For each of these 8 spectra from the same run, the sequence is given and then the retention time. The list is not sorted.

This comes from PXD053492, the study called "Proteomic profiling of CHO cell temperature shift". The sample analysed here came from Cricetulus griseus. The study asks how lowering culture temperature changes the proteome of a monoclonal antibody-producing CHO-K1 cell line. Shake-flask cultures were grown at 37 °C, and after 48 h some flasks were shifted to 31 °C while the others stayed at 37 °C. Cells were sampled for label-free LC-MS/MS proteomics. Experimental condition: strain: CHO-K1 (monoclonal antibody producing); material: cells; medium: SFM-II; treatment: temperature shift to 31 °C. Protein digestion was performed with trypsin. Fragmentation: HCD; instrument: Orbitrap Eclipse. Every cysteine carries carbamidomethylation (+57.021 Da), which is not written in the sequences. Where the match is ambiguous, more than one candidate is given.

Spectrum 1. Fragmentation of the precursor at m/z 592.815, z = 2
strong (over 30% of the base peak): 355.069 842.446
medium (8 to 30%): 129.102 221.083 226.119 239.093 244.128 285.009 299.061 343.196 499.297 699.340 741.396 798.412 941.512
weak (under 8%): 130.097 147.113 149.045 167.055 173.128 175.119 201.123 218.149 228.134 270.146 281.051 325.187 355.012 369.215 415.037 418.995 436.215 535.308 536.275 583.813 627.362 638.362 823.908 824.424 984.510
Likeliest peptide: DKVTNQPIGGR [0.90]
Fragment ions: 175.119 y1+, 226.119 b2-H2O+, 228.134 internal IGG, 244.128 b2+, 325.187 b3-H2O+, 343.196 b3+, 499.297 y5+, 535.308 y10++, 583.813 prec-H2O++, 741.396 y7+, 842.446 y8+, 941.512 y9+
RT: 23.9 min

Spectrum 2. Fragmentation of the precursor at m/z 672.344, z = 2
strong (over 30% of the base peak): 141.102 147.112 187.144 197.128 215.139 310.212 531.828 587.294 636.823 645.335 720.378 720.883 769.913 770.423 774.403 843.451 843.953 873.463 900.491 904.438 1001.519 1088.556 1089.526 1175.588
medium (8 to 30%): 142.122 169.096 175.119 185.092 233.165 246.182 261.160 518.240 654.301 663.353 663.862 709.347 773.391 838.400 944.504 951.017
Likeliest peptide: APSSGAVEEILDR [0.99]
Fragment ions: 141.102 a2+, 169.096 b2+, 175.119 y1+, 636.823 y12++, 774.403 y6+, 873.463 y7+, 944.504 y8+, 1001.519 y9+, 1088.556 y10+, 1175.588 y11+
RT: 75.2 min

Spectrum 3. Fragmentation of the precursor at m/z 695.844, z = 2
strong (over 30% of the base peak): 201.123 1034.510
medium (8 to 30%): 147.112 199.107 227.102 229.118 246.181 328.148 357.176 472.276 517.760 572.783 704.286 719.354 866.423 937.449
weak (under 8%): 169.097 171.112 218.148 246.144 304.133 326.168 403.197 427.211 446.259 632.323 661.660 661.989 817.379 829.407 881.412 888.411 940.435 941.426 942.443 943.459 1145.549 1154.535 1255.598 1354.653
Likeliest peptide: DLQPAFSADDIAK [0.99]
Fragment ions: 147.112 y1+, 169.097 internal PA, 201.123 a2+, 218.148 y2+, 229.118 b2+, 357.176 b3+, 403.197 internal PAFS, 446.259 y4+, 517.760 y10++, 572.783 y11-H2O++, 632.323 y6+, 719.354 y7+, 866.423 y8+, 937.449 y9+, 1034.510 y10+, 1145.549 y11-NH3+
RT: 82.1 min

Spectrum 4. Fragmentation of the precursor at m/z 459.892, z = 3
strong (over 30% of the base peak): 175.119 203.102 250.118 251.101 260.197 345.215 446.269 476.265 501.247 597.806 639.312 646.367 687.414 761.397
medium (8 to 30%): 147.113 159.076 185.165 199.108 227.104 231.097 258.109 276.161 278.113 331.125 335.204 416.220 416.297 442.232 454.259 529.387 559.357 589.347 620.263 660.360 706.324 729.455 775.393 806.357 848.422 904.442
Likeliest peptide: NYVPEDEDLKR [0.99]
Fragment ions: 175.119 y1+, 250.118 a2+, 278.113 b2+, 416.297 y3+, 501.247 y8++, 660.360 y5+, 775.393 y6+, 904.442 y7+
RT: 41.8 min

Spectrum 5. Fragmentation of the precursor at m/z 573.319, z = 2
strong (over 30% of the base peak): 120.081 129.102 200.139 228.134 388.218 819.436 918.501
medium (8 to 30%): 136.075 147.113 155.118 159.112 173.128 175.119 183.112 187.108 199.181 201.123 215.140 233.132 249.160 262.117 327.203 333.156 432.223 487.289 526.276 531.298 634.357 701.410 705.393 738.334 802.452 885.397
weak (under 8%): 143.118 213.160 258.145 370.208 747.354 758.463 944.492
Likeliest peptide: NLVNAFVPSGK [0.99]
Fragment ions: 120.081 imm. F, 129.102 y1-H2O+, 147.113 y1+, 187.108 y2-NH3+, 200.139 a2+, 213.160 internal LV, 228.134 b2+, 327.203 b3+, 333.156 internal NAF, 370.208 y4-H2O+, 388.218 y4+, 432.223 internal VNAF, 487.289 y5+, 634.357 y6+, 705.393 y7+, 819.436 y8+, 918.501 y9+
RT: 76.6 min

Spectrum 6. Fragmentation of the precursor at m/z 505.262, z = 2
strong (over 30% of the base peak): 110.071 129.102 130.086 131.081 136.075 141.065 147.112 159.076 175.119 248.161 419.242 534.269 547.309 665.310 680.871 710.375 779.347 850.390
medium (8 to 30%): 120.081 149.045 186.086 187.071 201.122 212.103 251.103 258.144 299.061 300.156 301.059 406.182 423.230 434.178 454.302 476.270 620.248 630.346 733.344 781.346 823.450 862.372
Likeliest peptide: ADLYAVETK [0.99]
Fragment ions: 129.102 y1-H2O+, 130.086 y1-NH3+, 136.075 imm. Y, 147.112 y1+, 159.076 a2+, 187.071 b2+, 248.161 y2+, 300.156 b3+, 476.270 y4+, 547.309 y5+, 710.375 y6+, 823.450 y7+
Another precursor seems to contribute: ASANMDLMR [z=2] - 175.119 y1+, 419.242 y3+, 534.269 y4+, 665.310 y5+, 850.390 y7+
RT: 49.8 min

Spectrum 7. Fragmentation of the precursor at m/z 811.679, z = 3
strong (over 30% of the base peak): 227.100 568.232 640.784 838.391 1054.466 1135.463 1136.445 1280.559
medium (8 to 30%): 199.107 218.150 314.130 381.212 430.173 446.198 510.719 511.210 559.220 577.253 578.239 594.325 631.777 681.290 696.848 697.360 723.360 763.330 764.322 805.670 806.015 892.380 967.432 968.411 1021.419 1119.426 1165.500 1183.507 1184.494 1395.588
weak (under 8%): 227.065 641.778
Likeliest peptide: QPTMHWQEDPESEDENVYAK [0.99]
Fragment ions: 199.107 internal PT, 218.150 y2+, 227.100 internal PE, 381.212 y3+, 446.198 b7-H2O++, 510.719 b8-H2O++, 511.210 b8-NH3++, 568.232 b9-H2O++, 577.253 b5-H2O+, 578.239 b5-NH3+, 594.325 y5+, 631.777 y11-H2O++, 640.784 y11++, 723.360 y6+, 763.330 b6-H2O+, 764.322 b6-NH3+, 805.670 prec-H2O+++, 838.391 y7+, 892.380 b7-NH3+, 967.432 y8+, 1021.419 b8-NH3+, 1054.466 y9+, 1135.463 b9-H2O+, 1136.445 b9-NH3+, 1165.500 y10-H2O+, 1183.507 y10+, 1280.559 y11+, 1395.588 y12+
RT: 64.1 min

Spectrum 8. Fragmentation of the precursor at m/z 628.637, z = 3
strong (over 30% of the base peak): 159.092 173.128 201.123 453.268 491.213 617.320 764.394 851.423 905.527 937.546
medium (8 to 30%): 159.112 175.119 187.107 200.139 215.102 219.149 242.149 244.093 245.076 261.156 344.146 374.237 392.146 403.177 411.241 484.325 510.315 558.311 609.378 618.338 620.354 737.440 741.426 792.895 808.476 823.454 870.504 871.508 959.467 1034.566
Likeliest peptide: VDEFVTDNLSFDQINK [0.99]
Fragment ions: 187.107 a2+, 215.102 b2+, 261.156 y2+, 344.146 b3+, 374.237 y3+, 392.146 internal DEF, 491.213 b4+, 617.320 y5+, 764.394 y6+, 851.423 y7+
Another precursor seems to contribute: WSFVESLEPAQVVHVR [z=3] - 175.119 y1+, 510.315 y4+, 737.440 y6+, 808.476 y7+, 905.527 y8+
RT: 99.1 min